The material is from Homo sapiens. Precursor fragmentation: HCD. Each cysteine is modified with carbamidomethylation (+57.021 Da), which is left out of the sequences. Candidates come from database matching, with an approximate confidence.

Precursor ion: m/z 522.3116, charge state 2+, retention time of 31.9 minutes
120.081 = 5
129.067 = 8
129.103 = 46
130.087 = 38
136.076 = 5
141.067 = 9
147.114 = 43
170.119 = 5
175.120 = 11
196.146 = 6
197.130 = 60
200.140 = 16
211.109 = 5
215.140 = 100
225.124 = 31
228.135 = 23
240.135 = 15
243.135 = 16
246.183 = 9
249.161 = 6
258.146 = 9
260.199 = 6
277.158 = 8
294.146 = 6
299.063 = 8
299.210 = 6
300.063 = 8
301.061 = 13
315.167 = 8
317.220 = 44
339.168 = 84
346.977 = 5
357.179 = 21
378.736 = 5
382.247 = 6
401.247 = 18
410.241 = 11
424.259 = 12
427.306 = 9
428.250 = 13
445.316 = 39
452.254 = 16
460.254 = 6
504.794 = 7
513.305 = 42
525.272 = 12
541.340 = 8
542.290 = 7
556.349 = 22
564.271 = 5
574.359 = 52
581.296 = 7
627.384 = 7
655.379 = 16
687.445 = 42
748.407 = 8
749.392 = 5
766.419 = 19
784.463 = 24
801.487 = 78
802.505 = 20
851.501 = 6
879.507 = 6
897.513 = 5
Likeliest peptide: ELNLEKIGK (likely) or ELNLEKGIK (unlikely)
Two adjacent residues could be the other way round.
Precursor neutral mass: 1042.609 Da
Annotation (best match): 215.14: a(2), 339.17: b(3)-H2O, 801.49: y(7), 574.36: y(5), 129.10: y(1)-H2O, 317.22: y(3), 147.11: y(1), 687.45: y(6), 513.31: parent-H2O^2+, 445.32: y(4), 130.09: y(1)-NH3, 225.12: b(2)-H2O, 784.46: y(7)-NH3, 228.14: int. LN, 556.35: y(5)-H2O, 357.18: b(3), 401.25: y(7)^2+, 200.14: int. LN-CO, 452.25: b(4)-H2O, 243.14: b(2), 240.14: int. EK-H2O, 428.25: int. EKIG, 427.31: y(4)-H2O, 258.15: int. EK, 581.30: b(5)-H2O, 299.21: y(3)-H2O, 897.51: b(8)